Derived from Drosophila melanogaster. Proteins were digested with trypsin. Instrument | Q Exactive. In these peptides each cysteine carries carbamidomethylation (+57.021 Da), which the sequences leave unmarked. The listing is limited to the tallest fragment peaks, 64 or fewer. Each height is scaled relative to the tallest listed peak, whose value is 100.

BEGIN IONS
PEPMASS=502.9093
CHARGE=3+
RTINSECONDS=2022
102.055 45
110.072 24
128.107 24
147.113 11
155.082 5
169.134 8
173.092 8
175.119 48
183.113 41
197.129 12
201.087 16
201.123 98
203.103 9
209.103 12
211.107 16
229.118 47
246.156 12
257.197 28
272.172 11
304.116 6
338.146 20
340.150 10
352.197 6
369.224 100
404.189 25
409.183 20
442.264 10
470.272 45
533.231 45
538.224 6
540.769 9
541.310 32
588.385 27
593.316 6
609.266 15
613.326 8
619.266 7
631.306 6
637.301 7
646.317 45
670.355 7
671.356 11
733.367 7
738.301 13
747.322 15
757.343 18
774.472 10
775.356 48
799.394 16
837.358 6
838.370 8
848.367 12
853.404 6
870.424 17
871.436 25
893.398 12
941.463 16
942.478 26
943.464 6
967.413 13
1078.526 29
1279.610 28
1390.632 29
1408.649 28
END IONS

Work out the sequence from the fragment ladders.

In neutral form, the 3+ precursor at m/z 502.9093 has a mass of 1505.706 Da.

The y ladder begins at 19.018 (water plus a proton) and is read from the C-terminus:
y1 175.119: +156.101 = R
y2 272.172: +97.053 = P
y3 369.224: +97.052 = P
y4 470.272: +101.048 = T
y5 541.310: +71.038 = A
y6 670.355: +129.045 = E
y7 799.394: +129.039 = E
y8 870.424: +71.030 = A
y9 941.463: +71.039 = A
y10 1078.526: +137.063 = H
The gap from the last y ion to the whole peptide (MH+) is 428.19, which corresponds to an unresolved gap

In the b series, reading runs from the N-terminus and begins at a proton (1.007):
b2 229.118: +228.111 = a mass that would fit D + L/I, or E + V, or M + P
b ion 637.301: +408.183 = an unresolved gap

From b 229.118, y 1078.526 and the neutral mass: 200.08 = a mass that would fit A + E

Reading, N- to C-terminus: [228.111 Da][200.08 Da]HAAEEATPPR (unresolved stretches are given as masses).

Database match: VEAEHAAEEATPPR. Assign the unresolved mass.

VE accounts for the 228.111 gap (calc. 228.111).
AE accounts for the 200.08 gap (calc. 200.080).
The peptide's calculated mass is 1505.711 Da.

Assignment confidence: confident
Fragment assignments: 175.12 = y_1, 272.17 = y_2, 369.22 = y_3, 470.27 = y_4, 541.31 = y_5, 670.36 = y_6, 799.39 = y_7, 870.42 = y_8, 941.46 = y_9, 1078.53 = y_10, 229.12 = b_2, 637.30 = b_6, 352.20 = y_3-NH3, 853.40 = y_8-NH3, 1390.63 = y_13-NH3, 211.11 = b_2-H2O, 201.12 = a_2, 155.08 = internal AT-H2O, 173.09 = internal AT, 201.09 = internal EA, 209.10 = internal HA, 338.15 = internal AEH, 409.18 = internal AEHA, 102.06 = immonium E, 110.07 = immonium H
Probable co-eluting peptide: EVELENDR/2 at m/z 502.24, with 404.19 = y_3, 533.23 = y_4, 646.32 = y_5, 775.36 = y_6